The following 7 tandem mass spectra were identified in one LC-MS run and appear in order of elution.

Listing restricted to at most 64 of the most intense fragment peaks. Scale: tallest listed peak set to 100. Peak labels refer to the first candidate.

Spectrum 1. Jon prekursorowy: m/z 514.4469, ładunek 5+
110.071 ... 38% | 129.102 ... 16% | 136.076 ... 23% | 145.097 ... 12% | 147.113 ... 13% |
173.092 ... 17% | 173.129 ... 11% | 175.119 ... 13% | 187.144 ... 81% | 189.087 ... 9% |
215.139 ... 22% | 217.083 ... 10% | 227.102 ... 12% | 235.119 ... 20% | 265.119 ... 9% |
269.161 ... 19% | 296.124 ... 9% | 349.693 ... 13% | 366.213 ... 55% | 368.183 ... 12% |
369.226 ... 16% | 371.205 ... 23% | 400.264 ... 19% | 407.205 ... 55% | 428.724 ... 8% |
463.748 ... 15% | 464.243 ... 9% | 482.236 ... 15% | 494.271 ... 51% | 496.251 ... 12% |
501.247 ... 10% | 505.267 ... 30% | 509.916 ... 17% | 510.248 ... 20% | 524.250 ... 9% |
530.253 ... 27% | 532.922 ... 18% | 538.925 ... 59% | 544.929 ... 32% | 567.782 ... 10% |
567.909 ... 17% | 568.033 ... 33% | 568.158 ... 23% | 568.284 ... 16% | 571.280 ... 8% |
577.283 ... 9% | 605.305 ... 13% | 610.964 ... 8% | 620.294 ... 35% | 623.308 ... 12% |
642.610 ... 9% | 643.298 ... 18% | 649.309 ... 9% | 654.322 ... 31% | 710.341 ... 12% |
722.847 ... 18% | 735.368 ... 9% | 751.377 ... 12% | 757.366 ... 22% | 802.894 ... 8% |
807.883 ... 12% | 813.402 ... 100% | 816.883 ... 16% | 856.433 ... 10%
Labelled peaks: y2 +HL (269.161), y3 +P (366.213), y5 +GA (494.271), y6 +E (623.308), y7 +S (710.341), b6^2+ (371.205), b8^2+ +SY (496.251), b11^2+ +TSQ (654.322), b12^2+ +H (722.847), b12^3+ (482.236), b14^2+ +TS (816.883), b14^3+ (544.929), b15^3+ +P (577.283), b16^3+ +E (620.294), b17^3+ +S (649.309), y6-H2O (605.305), b14-H2O^2+ (807.883), immonium H (110.071), immonium Y (136.076)
Top hit: IRRAEDSYTSQHTSPESEGAPHL, secure

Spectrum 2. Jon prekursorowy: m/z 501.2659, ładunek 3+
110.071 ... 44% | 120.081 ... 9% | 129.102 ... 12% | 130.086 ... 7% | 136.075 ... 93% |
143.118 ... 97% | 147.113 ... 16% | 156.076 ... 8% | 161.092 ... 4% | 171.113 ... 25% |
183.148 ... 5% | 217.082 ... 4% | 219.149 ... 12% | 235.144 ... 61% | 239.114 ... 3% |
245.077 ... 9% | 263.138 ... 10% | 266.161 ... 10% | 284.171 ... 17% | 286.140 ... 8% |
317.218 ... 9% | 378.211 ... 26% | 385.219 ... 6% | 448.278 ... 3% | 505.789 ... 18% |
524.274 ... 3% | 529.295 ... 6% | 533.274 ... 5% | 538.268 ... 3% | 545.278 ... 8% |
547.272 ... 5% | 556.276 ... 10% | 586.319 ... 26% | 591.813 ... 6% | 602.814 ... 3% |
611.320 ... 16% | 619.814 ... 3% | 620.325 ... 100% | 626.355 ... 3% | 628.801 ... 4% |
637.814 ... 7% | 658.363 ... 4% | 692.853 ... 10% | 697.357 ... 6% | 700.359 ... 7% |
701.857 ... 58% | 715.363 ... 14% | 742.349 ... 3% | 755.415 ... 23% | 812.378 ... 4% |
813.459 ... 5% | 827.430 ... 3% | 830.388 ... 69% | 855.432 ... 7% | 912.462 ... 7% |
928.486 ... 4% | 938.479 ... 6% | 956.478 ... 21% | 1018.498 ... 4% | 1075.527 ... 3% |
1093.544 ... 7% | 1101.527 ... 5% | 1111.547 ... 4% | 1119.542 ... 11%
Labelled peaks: y1 +K (147.113), y2 +H (284.171), y3 +T (385.219), y6 +GAL (626.355), y8^2+ +RI (448.278), y9^2+ +D (505.789), y11^2+ +GD (591.813), y12^2+ +G (620.325), y13^2+ +Y (701.857), b2 +VY (263.138), y1-H2O (129.102), y1-NH3 (130.086), y2-H2O (266.161), y12-H2O^2+ (611.320), y13-H2O^2+ (692.853), a2 (235.144), int(IG-CO) (143.118), int(IG) (171.113), int(TH) (239.114), immonium H (110.071), immonium Y (136.075)
Top hit: VYGGDDRIGALTHK, probable

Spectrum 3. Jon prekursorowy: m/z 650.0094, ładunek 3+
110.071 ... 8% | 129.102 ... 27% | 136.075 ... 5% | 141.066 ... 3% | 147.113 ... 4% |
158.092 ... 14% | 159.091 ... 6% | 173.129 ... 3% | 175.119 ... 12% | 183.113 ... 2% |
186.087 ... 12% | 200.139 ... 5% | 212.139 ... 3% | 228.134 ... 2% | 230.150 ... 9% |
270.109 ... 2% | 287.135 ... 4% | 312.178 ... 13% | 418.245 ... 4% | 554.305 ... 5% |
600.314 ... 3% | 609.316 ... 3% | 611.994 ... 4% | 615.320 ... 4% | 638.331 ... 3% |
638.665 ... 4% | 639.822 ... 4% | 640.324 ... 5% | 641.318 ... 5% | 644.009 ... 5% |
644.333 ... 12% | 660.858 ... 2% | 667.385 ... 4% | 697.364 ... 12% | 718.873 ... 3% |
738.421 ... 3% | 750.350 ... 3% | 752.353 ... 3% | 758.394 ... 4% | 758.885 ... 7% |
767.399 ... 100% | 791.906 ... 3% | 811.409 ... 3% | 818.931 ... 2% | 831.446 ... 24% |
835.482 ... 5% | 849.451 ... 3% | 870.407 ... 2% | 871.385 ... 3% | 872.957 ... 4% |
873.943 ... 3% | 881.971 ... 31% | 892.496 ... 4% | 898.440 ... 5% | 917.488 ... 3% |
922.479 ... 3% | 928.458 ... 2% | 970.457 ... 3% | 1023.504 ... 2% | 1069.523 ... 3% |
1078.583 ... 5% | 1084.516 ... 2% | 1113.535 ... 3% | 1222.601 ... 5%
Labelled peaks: y1 +R (175.119), y2 +H (312.178), y4 +LE (554.305), y5 +L (667.385), y6 +A (738.421), y7 +P (835.482), y7^2+ (418.245), y8 +G (892.496), y9 +W (1078.583), y12^2+ +SRD (718.873), y13^2+ +P (767.399), y14^2+ +K (831.446), y15^2+ +T (881.971), y16^2+ +A (917.488), y16^3+ (611.994), b2 +NA (186.087), b3 +T (287.135), b10 (1113.535), b12^2+ +PA (641.318), b15^2+ +LLE (818.931), y13-H2O^2+ (758.394), y13-NH3^2+ (758.885), y15-H2O^2+ (872.957), b3-NH3 (270.109), a2 (158.092), precursor-H2O^3+ (644.009), precursor-NH3^3+ (644.333), int(TK-H2O) (212.139), int(TK) (230.150), immonium H (110.071), immonium W (159.091)
Top hit: NATKPSRDWGPALLEHR, secure

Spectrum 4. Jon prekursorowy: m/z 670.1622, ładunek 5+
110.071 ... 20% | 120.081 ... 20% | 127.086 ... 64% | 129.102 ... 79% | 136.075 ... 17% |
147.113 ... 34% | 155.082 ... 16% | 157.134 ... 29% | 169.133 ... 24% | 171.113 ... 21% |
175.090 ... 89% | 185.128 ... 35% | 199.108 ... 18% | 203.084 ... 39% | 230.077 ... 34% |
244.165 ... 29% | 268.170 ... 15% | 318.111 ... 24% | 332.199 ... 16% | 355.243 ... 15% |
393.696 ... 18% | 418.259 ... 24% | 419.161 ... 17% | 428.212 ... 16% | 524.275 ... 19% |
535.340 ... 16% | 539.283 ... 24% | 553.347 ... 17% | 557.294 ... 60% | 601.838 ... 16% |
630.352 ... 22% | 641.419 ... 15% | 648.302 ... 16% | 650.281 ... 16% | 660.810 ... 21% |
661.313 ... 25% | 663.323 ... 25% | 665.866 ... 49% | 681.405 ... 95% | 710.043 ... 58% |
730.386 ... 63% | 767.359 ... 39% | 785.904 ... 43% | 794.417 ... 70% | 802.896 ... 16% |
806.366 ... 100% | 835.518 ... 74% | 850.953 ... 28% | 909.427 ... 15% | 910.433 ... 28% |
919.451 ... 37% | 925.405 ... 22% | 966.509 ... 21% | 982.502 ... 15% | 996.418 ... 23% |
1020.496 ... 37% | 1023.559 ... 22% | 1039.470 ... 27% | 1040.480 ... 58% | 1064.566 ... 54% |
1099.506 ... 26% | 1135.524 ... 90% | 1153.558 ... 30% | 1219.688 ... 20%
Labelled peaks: y1 +K (147.113), y6 (641.419), y8 +PP (835.518), y8^2+ (418.259), y12^2+ (630.352), y13^2+ +A (665.866), y14^2+ +E (730.386), y15^2+ +Q (794.417), y16^2+ +I (850.953), y20^2+ (1064.566), y20^3+ (710.043), b3 +VRV (355.243), b5 +PT (553.347), b6 +Q (681.405), b10 (1023.559), b12 +PV (1219.688), y1-H2O (129.102), y15-NH3^2+ (785.904), b2-NH3^2+ (120.081), b5-H2O (535.340), b5-H2O^2+ (268.170), b6-H2O^2+ (332.199), b12-NH3^2+ (601.838), int(TQPT) (428.212), int(PTSGPV) (539.283), immonium H (110.071)
Top hit: VRVPTQPTSGPVPTTQIQEASAEHPPAVAPRK, probable

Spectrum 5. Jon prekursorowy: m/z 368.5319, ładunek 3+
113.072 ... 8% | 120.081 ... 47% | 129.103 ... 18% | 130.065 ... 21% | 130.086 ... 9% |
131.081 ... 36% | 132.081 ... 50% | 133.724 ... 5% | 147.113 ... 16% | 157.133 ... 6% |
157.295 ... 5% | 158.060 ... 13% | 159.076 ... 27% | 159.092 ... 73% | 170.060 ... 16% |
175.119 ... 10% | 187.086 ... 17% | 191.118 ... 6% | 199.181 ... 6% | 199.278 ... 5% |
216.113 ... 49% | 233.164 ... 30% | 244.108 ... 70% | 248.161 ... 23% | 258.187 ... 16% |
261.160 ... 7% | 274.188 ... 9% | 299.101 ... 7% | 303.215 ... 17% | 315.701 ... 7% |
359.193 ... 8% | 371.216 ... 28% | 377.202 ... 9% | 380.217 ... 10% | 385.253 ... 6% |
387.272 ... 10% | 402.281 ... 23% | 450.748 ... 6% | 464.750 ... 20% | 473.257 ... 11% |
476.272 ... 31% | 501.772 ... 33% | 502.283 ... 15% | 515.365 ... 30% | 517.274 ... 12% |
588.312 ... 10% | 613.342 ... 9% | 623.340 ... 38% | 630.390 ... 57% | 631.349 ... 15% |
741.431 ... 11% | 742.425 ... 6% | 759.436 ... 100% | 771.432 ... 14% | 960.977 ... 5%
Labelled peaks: y1 +K (147.113), y2 +R (303.215), y3 +V (402.281), y4 +L (515.365), y4^2+ (258.187), y5 +D (630.390), y5^2+ (315.701), y6 +E (759.436), y6^2+ (380.217), y7^2+ +W (473.257), y8^2+ +G (501.772), b2 +TG (159.076), y1-H2O (129.103), y1-NH3 (130.086), y3-NH3 (385.253), y6-H2O (741.431), y6-H2O^2+ (371.216), y7-NH3^2+ (464.750), a2 (131.081), int(GW-CO) (216.113), int(GW) (244.108), immonium W (159.092)
Top hit: TGWEDLVRK, secure

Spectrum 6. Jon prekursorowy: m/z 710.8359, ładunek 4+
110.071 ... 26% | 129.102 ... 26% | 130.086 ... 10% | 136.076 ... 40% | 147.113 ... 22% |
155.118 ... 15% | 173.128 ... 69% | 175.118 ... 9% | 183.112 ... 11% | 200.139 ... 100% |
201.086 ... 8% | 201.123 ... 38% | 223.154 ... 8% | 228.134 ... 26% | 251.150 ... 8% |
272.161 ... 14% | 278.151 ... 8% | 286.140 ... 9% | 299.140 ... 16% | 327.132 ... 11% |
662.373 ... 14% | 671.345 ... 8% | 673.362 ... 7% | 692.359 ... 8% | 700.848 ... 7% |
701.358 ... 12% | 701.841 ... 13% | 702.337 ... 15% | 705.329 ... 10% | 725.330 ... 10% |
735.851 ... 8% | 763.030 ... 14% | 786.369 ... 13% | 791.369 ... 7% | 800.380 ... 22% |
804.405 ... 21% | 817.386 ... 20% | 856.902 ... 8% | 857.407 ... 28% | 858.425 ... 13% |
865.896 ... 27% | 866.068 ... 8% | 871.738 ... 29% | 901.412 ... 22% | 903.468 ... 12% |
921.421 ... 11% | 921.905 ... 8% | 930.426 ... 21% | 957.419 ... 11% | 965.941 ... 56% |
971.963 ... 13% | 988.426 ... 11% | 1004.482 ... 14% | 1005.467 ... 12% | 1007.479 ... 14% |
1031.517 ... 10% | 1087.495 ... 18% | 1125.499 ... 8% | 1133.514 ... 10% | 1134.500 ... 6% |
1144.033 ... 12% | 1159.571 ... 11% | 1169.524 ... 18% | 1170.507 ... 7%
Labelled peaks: y1 +K (147.113), y2 +M (278.151), y7 (901.412), y8 +S (988.426), y9 +H (1125.499), y16^2+ (971.963), y17^2+ +A (1007.479), y18^2+ +C[Carbamidomethyl] (1087.495), y18^3+ (725.330), y19^2+ +L (1144.033), y19^3+ (763.030), y20^3+ +Y (817.386), y21^3+ +Y (871.738), b2 +NI (228.134), b11^2+ (701.841), b14^2+ +LAE (858.425), y1-H2O (129.102), y1-NH3 (130.086), y14-H2O^2+ (857.407), a2 (200.139), int(AE) (201.086), int(HL-CO) (223.154), int(HL) (251.150), int(YY-CO) (299.140), int(YY) (327.132), immonium H (110.071), immonium Y (136.076), b11^2+ isotope (702.337)
Top hit: NIYYLC[Carbamidomethyl]APNRHLAEHSPYYEAMK, secure

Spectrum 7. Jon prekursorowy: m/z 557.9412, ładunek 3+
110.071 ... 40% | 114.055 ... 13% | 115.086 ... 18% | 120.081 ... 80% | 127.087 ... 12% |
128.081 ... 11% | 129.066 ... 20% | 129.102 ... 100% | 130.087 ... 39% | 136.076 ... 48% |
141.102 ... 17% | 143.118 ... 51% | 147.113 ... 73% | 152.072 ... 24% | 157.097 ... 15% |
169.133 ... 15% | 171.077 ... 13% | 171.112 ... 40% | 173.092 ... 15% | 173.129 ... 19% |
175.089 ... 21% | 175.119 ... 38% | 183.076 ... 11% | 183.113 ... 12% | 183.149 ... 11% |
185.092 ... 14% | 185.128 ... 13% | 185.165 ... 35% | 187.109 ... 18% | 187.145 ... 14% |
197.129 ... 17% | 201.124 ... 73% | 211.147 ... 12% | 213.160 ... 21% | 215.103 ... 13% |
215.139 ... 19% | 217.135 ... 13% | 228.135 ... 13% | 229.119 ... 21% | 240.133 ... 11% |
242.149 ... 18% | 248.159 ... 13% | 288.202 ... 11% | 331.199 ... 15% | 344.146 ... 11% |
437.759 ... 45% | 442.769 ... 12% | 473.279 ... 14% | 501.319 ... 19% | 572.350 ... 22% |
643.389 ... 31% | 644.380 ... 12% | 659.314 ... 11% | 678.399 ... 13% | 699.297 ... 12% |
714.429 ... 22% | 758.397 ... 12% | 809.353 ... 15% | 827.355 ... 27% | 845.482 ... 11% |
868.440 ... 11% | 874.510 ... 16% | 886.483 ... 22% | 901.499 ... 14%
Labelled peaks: y1 +R (175.119), y5 (501.319), y6 +A (572.350), y7 +A (643.389), y8 +A (714.429), y9 +M (845.482), b7 (699.297), b8 +Q (827.355), b8-H2O (809.353)
Top hit: QGPTDEAQMAAAAALAR, probable

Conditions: Species listed for the study: Homo sapiens and Mus musculus. Recorded for this sample: strain: C57BL/6; material: cerebellum; genotype: wild type; extract: whole tissue lysate (8 M urea); method: Orbitrap Exploris 480. Digested with trypsin. Fragmentation was carried out by HCD.